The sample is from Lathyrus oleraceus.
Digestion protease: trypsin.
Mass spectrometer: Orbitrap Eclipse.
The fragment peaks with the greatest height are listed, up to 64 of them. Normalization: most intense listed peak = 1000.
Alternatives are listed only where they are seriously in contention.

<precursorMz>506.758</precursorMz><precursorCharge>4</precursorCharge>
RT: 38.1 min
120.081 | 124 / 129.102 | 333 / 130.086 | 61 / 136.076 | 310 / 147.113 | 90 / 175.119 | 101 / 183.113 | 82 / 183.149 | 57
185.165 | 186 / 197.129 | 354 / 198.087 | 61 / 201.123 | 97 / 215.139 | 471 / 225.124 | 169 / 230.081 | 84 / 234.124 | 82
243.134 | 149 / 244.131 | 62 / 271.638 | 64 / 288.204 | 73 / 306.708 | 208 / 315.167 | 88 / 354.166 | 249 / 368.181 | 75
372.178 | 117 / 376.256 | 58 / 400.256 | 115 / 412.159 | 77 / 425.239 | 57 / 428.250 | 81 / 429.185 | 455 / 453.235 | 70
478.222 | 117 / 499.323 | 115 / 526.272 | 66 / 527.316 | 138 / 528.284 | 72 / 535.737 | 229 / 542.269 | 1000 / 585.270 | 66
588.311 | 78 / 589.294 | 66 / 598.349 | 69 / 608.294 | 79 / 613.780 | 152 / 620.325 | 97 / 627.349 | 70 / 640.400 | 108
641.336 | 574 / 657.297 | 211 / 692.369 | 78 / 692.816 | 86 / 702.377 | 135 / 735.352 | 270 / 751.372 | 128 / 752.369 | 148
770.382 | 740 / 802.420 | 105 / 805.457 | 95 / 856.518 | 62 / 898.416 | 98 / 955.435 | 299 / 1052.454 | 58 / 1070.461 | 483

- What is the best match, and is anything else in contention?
  1. IVKDAIASGVDGYDDETKK (very high)

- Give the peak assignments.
  129.102 y1-H2O, 130.086 y1-NH3, 136.076 imm. Y, 147.113 y1, 185.165 a2, 244.131 int(SGV), 315.167 int(KDA), 368.181 y6 2+, 376.256 y3, 428.250 b9 2+, 478.222 y8 2+, 499.323 a5, 527.316 b5, 535.737 y9 2+, 585.270 y10 2+, 613.780 y11 2+, 620.325 y5, 640.400 b6, 657.297 y12 2+, 692.816 y13 2+, 735.352 y6, 898.416 y7, 955.435 y8, 1052.454 y9-H2O, 1070.461 y9

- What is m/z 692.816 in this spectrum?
  The ion observed at m/z 692.816 is y13 2+. It represents the last 13 residues (ASGVDGYDDETKK), charge 2+.

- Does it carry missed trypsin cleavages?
  Missed after K3 and K18; count 2.